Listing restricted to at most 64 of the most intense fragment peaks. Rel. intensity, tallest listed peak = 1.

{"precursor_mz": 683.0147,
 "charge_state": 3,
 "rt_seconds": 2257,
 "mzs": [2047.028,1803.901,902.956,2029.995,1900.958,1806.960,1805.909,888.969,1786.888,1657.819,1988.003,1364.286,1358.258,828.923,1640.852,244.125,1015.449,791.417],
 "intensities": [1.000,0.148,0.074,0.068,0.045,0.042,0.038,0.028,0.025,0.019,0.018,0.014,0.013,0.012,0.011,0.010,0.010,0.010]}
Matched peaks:
244.125	y2
791.417	y6
1015.449	b8
828.923	b13(2+)
1803.901	b14
1900.958	b15
1786.888	b14-NH3
2047.028	p
Suggested sequence: YSMRKMSMKIRPFFPQ, 0.90
PTMs: none | Molecular formula: C93H147N25O21S3 | Calculated mass: 2046.0365 Da | Error: -7.0 ppm | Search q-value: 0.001 | Source protein: Fibrinogen beta chain (FGB, P02675) | Precursor neutral mass: 2046.022 Da | Residues the ladder does not order: Y1-M8, K9-I10, R11-F13

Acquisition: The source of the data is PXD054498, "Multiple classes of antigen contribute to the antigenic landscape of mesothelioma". Biological source: Homo sapiens. Sample conditions: material: pleural effusion cells; clinical group: epithelioid malignant pleural mesothelioma; extract: HLA class I peptides (W6/32 immunoprecipitation). Take into account that no protease digestion was applied to these peptides. Instrument used: Bruker Daltonics timsTOF series.